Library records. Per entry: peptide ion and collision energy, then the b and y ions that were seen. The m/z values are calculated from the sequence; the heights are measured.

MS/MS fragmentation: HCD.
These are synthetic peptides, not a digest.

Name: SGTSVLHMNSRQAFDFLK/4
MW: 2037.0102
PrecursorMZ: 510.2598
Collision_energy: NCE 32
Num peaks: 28
145.061 430 b2
147.113 659 y1
246.108 100 b3
260.197 220 y2
407.265 370 y3
498.582 500 y12^3
506.249 210 b14^3
522.292 70 y4
536.277 330 y13^3
556.298 60 y9^2
569.300 230 y14^3
598.310 639 y15^3
613.320 300 y10^2
631.993 330 y16^3
651.000 260 y17^3
669.361 90 y5
678.840 789 y11^2
682.352 40 b7
685.336 50 b13^2
740.398 50 y6
747.370 999 y12^2
803.912 639 y13^2
816.383 80 b15^2
853.446 180 y14^2
868.456 20 y7
896.962 130 y15^2
1225.632 20 y10
1356.673 30 y11

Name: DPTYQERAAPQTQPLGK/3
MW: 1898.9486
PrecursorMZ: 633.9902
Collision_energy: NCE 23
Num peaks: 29
147.113 10 y1
204.134 60 y2
213.087 170 b2
314.135 250 b3
414.271 140 y4
434.748 829 y8^2
445.704 60 b7^2
470.267 60 y9^2
477.198 90 b4
481.222 180 b8^2
516.741 749 b9^2
542.330 30 y5
565.267 40 b10^2
583.836 50 y11^2
605.257 60 b5
629.297 80 b11^2
643.377 120 y6
648.357 290 y12^2
679.820 30 b12^2
712.386 999 y13^2
743.850 60 b13^2
771.436 50 y7
793.918 839 y14^2
844.442 699 y15^2
848.918 20 b15^2
868.489 669 y8
939.526 30 y9
961.437 40 b8
1032.474 270 b9

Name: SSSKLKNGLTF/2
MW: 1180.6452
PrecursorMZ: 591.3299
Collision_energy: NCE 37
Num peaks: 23
166.086 879 y1
175.071 410 b2
267.134 999 y2
373.214 10 b7^2
380.218 20 y3
390.198 140 b4
401.725 50 b8^2
437.239 10 y4
458.267 60 b9^2
460.782 20 y8^2
503.282 370 b5
504.298 80 y9^2
508.790 40 b10^2
547.814 20 y10^2
631.377 60 b6
679.377 220 y6
745.420 50 b7
792.461 190 y7
802.442 100 b8
915.526 110 b9
920.556 70 y8
1007.588 80 y9
1016.573 20 b10

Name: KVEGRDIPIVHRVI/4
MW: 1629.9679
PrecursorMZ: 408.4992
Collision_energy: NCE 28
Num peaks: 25
132.102 40 y1
228.171 10 b2
262.669 290 y4^2
312.203 170 y5^2
343.185 70 b6^2
357.213 20 b3
387.271 190 y3
399.727 519 b7^2
417.271 170 y7^2
425.595 100 y11^3
448.253 270 b8^2
467.609 10 b12^3
468.609 220 y12^3
473.813 30 y8^2
501.632 529 y13^3
504.795 240 b9^2
524.330 999 y4
554.330 20 b10^2
623.399 490 y5
637.888 30 y11^2
685.363 20 b6
702.410 50 y12^2
736.483 50 y6
798.447 20 b7
833.536 30 y7

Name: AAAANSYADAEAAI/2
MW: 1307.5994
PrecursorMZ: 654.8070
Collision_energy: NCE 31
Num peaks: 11
143.081 223 b2
203.139 999 y2
214.119 298 b3
285.156 223 b4
399.199 170 b5
486.231 138 b6
649.294 149 b7
720.331 149 b8
835.358 372 b9
1035.438 733 b11
1106.475 468 b12

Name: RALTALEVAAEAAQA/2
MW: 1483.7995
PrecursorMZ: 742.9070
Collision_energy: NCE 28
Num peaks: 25
218.114 340 y2
289.151 150 y3
341.230 20 b3
360.188 60 y4
378.224 20 b7^2
427.758 220 b8^2
442.277 20 b4
463.277 599 b9^2
489.230 40 y5
498.795 689 b10^2
560.267 30 y6
563.317 999 b11^2
598.835 579 b12^2
626.398 90 b6
631.305 30 y7
634.354 120 b13^2
698.383 20 b14^2
730.373 20 y8
755.441 180 b7
854.509 280 b8
925.547 290 b9
996.584 230 b10
1125.626 280 b11
1196.663 270 b12
1267.700 430 b13

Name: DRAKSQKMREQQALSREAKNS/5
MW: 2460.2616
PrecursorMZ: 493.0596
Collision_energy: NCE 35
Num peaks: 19
106.050 999 y1
220.093 200 y2
272.135 100 b2
343.172 200 b3
407.730 200 b7^2
453.570 100 b11^3
471.267 500 b4
488.265 100 y9^2
496.256 400 b12^3
519.935 500 b13^3
549.946 300 y14^3
551.301 100 b9^2
552.294 100 y10^2
557.630 100 b14^3
558.299 300 b5
592.644 300 y15^3
705.368 200 b18^3
748.066 300 b19^3
779.399 200 b13^2

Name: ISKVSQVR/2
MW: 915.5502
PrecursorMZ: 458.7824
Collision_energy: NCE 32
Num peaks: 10
175.119 190 y1
201.123 60 b2
274.187 20 y2
358.724 220 y6^2
402.246 380 y3
428.287 60 b4
489.278 709 y4
588.346 999 y5
716.441 310 y6
803.473 470 y7

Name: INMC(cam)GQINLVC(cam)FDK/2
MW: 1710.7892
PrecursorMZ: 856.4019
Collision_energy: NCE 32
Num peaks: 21
147.113 100 y1
228.134 999 b2
262.140 230 y2
409.208 230 y3
519.205 20 b4
569.239 899 y4
576.227 20 b5
668.307 380 y5
677.318 20 y11^2
704.285 80 b6
781.391 170 y6
817.370 50 b7
895.434 490 y7
931.412 30 b8
1008.518 310 y8
1044.496 20 b9
1136.577 70 y9
1193.598 410 y10
1353.629 250 y11
1484.669 100 y12
1598.712 20 y13

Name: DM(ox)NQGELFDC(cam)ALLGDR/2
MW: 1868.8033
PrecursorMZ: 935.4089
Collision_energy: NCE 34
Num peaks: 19
175.119 859 y1
263.070 649 b2
290.146 100 y2
347.167 799 y3
377.113 260 b3
460.251 579 y4
505.171 130 b4
562.193 80 b5
573.336 300 y5
644.373 210 y6
691.235 60 b6
804.403 979 y7
919.430 729 y8
1066.499 999 y9
1179.583 769 y10
1308.625 230 y11
1365.647 919 y12
1493.705 100 y13
1607.748 100 y14

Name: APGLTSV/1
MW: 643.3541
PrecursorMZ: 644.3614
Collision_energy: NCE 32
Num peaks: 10
118.086 40 y1
169.097 340 b2
205.118 180 y2
226.119 999 b3
306.166 160 y3
339.203 869 b4
419.250 50 y4
440.250 529 b5
527.282 170 b6
573.324 689 y6